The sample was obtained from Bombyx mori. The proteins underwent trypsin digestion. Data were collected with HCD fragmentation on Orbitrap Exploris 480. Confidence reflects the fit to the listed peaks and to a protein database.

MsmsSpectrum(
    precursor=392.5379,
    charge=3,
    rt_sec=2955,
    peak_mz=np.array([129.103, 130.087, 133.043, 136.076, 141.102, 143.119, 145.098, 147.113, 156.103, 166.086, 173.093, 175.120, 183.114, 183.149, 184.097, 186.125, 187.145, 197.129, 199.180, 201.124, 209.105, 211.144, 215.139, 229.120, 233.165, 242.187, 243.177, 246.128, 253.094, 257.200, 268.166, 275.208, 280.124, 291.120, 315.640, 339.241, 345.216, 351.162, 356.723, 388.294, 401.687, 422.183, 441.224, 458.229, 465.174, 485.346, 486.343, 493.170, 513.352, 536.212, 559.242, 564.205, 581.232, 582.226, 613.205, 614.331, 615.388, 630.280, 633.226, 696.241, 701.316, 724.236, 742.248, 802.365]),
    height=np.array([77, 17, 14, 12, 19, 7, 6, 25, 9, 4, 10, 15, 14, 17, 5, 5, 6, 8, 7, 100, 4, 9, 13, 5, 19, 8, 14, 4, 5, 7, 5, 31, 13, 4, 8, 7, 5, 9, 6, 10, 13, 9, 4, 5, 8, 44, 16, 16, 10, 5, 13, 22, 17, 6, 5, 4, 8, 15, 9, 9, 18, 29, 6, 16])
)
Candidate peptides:
  FLLTAAHC(+57.02)SR | 99%
Molecular formula: C51H82N16O14S; Theoretical neutral mass: 1174.5917 Da; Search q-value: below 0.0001; Residues the ladder does not order: F1-L2, C8-S9
Fragment matches: 175.12: y1, 422.18: y3, 559.24: y4, 280.12: y4++, 630.28: y5, 315.64: y5++, 701.32: y6, 351.16: y6++, 802.37: y7, 401.69: y7++, 458.23: y8++, 233.17: a2, 133.04: C(cam) immonium